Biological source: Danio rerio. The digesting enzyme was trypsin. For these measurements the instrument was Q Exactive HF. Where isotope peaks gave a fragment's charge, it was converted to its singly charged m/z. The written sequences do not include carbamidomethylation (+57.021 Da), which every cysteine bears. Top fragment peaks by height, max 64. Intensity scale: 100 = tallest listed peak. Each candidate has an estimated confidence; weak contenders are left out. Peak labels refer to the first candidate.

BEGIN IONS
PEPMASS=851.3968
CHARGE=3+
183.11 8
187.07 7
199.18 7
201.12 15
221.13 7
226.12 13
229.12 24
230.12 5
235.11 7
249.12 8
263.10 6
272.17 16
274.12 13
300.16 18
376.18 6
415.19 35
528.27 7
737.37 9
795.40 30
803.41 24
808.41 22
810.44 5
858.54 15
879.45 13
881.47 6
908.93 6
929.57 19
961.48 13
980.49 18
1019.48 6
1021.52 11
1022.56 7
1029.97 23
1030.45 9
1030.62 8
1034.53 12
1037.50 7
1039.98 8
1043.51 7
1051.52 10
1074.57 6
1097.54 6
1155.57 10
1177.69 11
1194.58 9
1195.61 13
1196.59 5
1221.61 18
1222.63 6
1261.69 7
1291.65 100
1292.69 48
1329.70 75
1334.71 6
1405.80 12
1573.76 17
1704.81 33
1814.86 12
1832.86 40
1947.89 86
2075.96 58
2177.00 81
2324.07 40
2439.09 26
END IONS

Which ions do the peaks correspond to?
y15 1947.89, y17 2177.00, y10 1329.70, y16 2075.96, y14 1832.86, y18 2324.07, y13 1704.81, y19 2439.09, b2 229.12, y16-NH3++ 1029.97, y12 1573.76, a2 201.12, y14-H2O 1814.86, int FT 249.12, int DF-CO 235.11, int FT-CO 221.13, b3 376.18, int DF 263.10

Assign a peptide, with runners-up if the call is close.
LDFTQDQMEDYREAFLLFDR (almost certain, 99%)

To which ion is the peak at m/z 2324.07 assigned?
Peak at m/z 2324.07, assigned y18: the last 18 residues (FTQDQMEDYREAFLLFDR), charge 1+.

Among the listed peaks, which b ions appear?
b2 and b3.

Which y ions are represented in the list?
y10, y12, y13, y14, y15, y16, y17, y18 and y19.

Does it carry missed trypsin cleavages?
The enzyme failed to cut after R12, giving a count of 1.